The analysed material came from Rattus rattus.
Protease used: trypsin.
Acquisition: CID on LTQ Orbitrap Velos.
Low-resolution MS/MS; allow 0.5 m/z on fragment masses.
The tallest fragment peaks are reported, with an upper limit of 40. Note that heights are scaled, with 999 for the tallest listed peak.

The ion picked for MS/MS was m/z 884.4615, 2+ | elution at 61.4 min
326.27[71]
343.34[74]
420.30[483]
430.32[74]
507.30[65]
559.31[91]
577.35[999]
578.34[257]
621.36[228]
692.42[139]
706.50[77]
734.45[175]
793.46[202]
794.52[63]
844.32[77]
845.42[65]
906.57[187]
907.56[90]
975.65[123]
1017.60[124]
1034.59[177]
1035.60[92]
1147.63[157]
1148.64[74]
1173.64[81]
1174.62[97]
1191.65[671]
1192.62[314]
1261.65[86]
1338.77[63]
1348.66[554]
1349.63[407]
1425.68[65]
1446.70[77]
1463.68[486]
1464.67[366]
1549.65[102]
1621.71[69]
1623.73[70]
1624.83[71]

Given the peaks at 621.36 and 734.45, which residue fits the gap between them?
That is a gap of 113.09, so it matches leucine or isoleucine (L/I) (residue mass 113.08).

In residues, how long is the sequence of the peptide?
It contains 13 residues.

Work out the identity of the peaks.
326.27	y(3)-NH3
343.34	y(3)
420.30	b(1)
430.32	y(4)
507.30	b(2)
559.31	y(5)-H2O
577.35	y(5)
578.34	y(5) 13C
621.36	b(3)
692.42	y(6)
706.50	a(4)
734.45	b(4)
793.46	y(7)
794.52	y(7) 13C
906.57	y(8)
907.56	y(8) 13C
975.65	b(6)
1017.60	y(9)-NH3
1034.59	y(9)
1035.60	y(9) 13C
1147.63	y(10)
1148.64	y(10) 13C
1173.64	b(8)-H2O
1174.62	b(8)-NH3
1191.65	b(8)
1192.62	b(8) 13C
1261.65	y(11)
1338.77	b(9)
1348.66	y(12)
1349.63	y(12) 13C
1425.68	b(10)

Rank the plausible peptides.
[+304.2054]-DSNLQLTDFSPAR (confidence 99%)

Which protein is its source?
Actin maturation protease (Actmap, A0A0G2JWN4, Rattus norvegicus), residues 313 to 325.